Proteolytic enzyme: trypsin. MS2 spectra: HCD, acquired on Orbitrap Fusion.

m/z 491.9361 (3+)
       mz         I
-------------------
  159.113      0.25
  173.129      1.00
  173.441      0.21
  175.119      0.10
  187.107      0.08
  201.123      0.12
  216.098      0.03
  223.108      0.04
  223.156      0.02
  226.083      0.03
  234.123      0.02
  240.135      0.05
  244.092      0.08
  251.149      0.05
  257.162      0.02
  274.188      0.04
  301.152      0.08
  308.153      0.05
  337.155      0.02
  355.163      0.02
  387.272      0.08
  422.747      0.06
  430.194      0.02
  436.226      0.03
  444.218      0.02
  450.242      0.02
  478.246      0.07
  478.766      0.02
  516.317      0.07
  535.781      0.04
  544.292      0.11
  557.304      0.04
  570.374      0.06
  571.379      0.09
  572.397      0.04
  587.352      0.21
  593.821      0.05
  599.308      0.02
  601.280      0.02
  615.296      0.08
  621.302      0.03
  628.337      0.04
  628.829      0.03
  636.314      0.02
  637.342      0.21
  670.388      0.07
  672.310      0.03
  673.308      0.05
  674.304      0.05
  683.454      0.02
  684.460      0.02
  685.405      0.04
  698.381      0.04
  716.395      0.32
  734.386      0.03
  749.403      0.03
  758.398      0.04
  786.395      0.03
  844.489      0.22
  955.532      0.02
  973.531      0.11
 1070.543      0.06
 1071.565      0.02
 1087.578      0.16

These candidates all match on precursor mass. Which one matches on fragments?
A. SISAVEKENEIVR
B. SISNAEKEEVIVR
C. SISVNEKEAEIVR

SISVNEKEAEIVR, listed as C.

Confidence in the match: 0.99
What each peak is: 173.13 a2, 716.40 y6, 159.11 internal-SV-CO, 844.49 y7, 637.34 y11++, 587.35 y5, 1087.58 y9, 201.12 b2, 544.29 y9++, 973.53 y8, 175.12 y1, 244.09 internal-NE, 301.15 internal-SVN, 387.27 y3, 187.11 internal-SV, 516.32 y4, 1070.54 y9-NH3, 422.75 y7++, 593.82 y10++, 535.78 y9-NH3++, 698.38 y6-H2O, 758.40 b7, 628.34 y11-H2O++, 274.19 y2, 226.08 internal-NE-H2O, 216.10 internal-NE-CO, 628.83 y11-NH3++, 257.16 y2-NH3, 430.19 internal-SVNE